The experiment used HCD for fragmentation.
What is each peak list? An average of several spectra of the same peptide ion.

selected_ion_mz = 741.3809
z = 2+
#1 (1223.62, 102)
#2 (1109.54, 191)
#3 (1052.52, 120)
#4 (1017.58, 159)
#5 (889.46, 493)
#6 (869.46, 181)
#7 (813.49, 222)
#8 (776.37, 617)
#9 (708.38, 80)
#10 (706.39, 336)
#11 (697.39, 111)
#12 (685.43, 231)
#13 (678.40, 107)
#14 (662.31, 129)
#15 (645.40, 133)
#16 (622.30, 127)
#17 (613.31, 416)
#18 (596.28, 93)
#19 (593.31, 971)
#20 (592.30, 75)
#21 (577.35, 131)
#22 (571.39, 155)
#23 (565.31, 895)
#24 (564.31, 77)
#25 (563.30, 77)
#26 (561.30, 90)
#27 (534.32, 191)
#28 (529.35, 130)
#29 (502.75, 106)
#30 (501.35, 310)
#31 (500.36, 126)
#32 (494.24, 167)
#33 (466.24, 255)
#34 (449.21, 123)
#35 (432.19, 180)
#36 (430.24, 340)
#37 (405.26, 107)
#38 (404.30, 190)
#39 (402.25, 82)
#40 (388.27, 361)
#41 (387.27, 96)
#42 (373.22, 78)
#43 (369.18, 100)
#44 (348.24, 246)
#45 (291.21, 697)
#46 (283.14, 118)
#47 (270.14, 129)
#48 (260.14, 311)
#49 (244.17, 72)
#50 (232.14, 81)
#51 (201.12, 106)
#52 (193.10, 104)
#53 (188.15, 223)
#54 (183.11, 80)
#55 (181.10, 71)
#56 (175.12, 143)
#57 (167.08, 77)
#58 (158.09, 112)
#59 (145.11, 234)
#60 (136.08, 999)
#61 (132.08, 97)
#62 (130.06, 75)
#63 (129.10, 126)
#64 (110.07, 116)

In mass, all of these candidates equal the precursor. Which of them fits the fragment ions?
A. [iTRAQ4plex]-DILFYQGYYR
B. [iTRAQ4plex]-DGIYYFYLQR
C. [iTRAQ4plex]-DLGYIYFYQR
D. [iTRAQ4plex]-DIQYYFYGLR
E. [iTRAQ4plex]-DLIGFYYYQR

Choose C, [iTRAQ4plex]-DLGYIYFYQR.

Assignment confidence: very strong
Annotated peaks: Y immonium = 136.08, tag ion = 145.11, y1-17 = 158.09, y1 = 175.12, a1 = 232.14, b1 = 260.14, b2 = 373.22, a3 = 402.25, b3 = 430.24, y3-17 = 449.21, y3 = 466.24, a4 = 565.31, b4 = 593.31, y4-17 = 596.28, y4 = 613.31, a5 = 678.40, b5 = 706.39, y5 = 776.37, b6 = 869.46, y6 = 889.46, y7 = 1052.52, y8 = 1109.54